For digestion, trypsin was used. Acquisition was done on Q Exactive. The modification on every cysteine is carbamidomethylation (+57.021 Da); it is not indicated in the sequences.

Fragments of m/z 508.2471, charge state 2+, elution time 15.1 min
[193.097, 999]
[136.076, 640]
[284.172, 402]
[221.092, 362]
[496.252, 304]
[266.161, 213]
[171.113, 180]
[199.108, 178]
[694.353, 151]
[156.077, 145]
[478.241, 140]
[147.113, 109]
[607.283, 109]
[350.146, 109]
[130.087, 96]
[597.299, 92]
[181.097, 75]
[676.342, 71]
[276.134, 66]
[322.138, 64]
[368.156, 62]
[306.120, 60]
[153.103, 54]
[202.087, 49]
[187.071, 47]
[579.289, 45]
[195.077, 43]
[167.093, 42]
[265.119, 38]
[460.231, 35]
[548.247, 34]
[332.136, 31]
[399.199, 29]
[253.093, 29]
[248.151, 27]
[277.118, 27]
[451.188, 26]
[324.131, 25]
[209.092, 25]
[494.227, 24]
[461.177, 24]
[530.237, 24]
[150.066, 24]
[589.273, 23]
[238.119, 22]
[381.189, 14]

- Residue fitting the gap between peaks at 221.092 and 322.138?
  They sit 101.046 apart, and that matches threonine (T) (residue mass 101.048).

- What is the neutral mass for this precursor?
  With 1.00728 as the proton mass, (m/z − 1.00728) × 2 = 1014.480 Da.

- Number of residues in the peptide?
  Its length is 9 residues.

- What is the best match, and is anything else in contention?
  {"GYTPTPDHK": 0.99}

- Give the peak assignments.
  y1-NH3 130.09, imm. Y 136.08, y1 147.11, internal-TP-CO 171.11, internal-TP-H2O 181.10, a2 193.10, internal-TP 199.11, b2 221.09, internal-DH 253.09, internal-YT 265.12, y2-H2O 266.16, y2 284.17, b3 322.14, internal-PDH 350.15, y3-H2O 381.19, y3 399.20, y4-H2O 478.24, y4 496.25, internal-PTPDH 548.25, y5-H2O 579.29, y5 597.30, y6-H2O 676.34, y6 694.35